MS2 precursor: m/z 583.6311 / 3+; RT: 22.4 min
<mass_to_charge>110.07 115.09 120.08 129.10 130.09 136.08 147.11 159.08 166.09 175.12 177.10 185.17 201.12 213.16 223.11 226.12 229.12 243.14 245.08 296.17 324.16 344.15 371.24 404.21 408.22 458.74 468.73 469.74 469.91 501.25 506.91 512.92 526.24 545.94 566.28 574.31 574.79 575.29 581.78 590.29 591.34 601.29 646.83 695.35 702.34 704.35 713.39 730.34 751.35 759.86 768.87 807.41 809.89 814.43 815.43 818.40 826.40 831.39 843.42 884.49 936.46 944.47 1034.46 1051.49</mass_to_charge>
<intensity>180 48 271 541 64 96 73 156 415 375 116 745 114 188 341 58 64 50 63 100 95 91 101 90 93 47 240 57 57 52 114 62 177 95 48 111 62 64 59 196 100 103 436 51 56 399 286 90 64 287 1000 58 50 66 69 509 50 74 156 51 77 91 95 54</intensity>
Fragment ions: 175.12 [y1+ +R] | 591.34 [y4+ +PYR] | 296.17 [y4++] | 807.41 [y6+ +SE] | 404.21 [y6++] | 936.46 [y7+ +E] | 468.73 [y7++] | 1051.49 [y8+ +D] | 526.24 [y8++] | 590.29 [y9++ +K] | 646.83 [y10++ +L] | 704.35 [y11++ +D] | 768.87 [y12++ +E] | 512.92 [y12+++] | 818.40 [y13++ +V] | 545.94 [y13+++] | 213.16 [b2+ +IV] | 574.31 [y4-NH3+] | 1034.46 [y8-NH3+] | 581.78 [y9-NH3++] | 695.35 [y11-H2O++] | 759.86 [y12-H2O++] | 809.89 [y13-NH3++] | 185.17 [a2+] | 201.12 [internal VE-CO] | 229.12 [internal VE] | 245.08 [internal ED] | 344.15 [internal VED] | 136.08 [imm. Y]
Likeliest peptide: IVEDLKDESEPYRR, probability 0.99
PTMs: none
Elemental formula: C75H121N21O27
Error: -1.5 ppm
Intensity explained: 58%
Bond coverage: 10 of 13
Order taken from the database: S9-E10, P11-R13

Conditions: Material from Triticum aestivum was analysed. Protoplasts harvested 16 h after transfection, lysed, immunoprecipitated on beads, glycine elution; SDS lysis, overnight trypsin digestion, C18 desalting; nanoLC (Easy nLC) Q Exactive LC-MS/MS, data-dependent acquisition. Sample details: material: protoplasts; genotype: transient expression of TaSGT1-GFP; treatment: bait TaSGT1-GFP; time: 16 h after transfection; extract: immunoprecipitation eluate. The proteins underwent trypsin digestion. Fragmentation mode: HCD.